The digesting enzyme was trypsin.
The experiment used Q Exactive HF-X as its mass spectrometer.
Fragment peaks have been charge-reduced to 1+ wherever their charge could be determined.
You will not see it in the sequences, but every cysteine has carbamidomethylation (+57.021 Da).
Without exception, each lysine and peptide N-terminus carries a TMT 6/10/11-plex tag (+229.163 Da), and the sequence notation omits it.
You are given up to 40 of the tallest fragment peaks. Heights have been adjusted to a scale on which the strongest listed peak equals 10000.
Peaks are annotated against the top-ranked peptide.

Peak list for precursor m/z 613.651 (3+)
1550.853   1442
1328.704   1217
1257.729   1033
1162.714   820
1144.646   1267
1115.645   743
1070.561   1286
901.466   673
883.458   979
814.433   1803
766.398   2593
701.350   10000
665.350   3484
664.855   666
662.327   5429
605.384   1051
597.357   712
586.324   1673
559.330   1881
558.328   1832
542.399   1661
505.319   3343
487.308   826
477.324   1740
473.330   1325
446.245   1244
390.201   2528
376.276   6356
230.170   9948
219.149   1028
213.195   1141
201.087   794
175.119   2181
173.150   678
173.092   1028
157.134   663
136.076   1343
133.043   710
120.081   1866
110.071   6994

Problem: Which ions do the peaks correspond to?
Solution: 376.276 [y1 +K], 505.319 [y2 +E], 665.350 [y3 +C], 766.398 [y4 +T], 390.201 [b1 +C], 586.324 [b3 +PV], 701.350 [b4 +D], 814.433 [b5 +L], 901.466 [b6 +S], 487.308 [y2-H2O], 883.458 [b6-H2O], 558.328 [a3], 173.092 [int TA], 133.043 [Imm-C(cam)], 230.170 [cleaved tag]

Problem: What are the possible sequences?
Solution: CPVDLSTATCEK
Confidence in the match: 99%

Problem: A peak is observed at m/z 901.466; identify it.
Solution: For m/z 901.466, the assignment is b6: the first 6 residues (CPVDLS), charge 1+.

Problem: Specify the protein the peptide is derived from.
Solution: Integrin alpha-2 (ITGA2, P17301), residues 83 to 94.

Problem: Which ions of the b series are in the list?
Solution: b1, b3, b4, b5 and b6.

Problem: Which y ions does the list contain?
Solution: y1, y2, y3 and y4.